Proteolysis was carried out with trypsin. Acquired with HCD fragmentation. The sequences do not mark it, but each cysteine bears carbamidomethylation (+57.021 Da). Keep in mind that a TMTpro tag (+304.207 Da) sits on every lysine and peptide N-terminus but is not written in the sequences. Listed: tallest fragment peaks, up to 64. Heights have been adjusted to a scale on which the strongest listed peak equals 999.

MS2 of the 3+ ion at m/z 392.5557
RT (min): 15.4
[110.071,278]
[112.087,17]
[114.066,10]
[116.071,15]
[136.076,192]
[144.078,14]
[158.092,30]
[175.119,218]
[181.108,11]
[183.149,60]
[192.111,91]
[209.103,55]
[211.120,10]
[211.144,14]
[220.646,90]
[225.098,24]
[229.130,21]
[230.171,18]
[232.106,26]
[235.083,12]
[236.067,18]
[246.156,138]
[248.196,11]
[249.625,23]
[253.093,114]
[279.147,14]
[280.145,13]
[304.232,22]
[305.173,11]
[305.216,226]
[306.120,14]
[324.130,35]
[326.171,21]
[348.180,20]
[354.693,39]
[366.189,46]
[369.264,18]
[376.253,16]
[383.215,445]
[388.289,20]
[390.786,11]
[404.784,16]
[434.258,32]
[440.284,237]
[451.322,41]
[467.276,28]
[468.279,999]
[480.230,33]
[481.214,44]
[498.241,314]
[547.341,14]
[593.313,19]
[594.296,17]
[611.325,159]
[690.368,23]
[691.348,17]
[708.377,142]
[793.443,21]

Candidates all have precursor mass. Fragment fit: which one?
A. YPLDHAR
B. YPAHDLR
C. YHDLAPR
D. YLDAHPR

Option A. How many b and y ions does each candidate match? 11 for A, 5 for B, 4 for C and 4 for D.

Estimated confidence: 99%
Matched peaks:
mz,ion
175.119,y1
246.156,y2
383.215,y3
192.111,y3++
498.241,y4
249.625,y4++
611.325,y5
708.377,y6
354.693,y6++
468.279,b1
793.443,b4
158.092,y1-NH3
229.130,y2-NH3
366.189,y3-NH3
480.230,y4-H2O
481.214,y4-NH3
593.313,y5-H2O
594.296,y5-NH3
690.368,y6-H2O
691.348,y6-NH3
440.284,a1
181.108,int(HA-CO)
183.149,int(PL-CO)
209.103,int(HA)
211.144,int(PL)
225.098,int(DH-CO)
253.093,int(DH)
324.130,int(DHA)
326.171,int(PLD)
110.071,Imm-H
112.087,Imm-R-NH3
136.076,Imm-Y
305.216,cleaved tag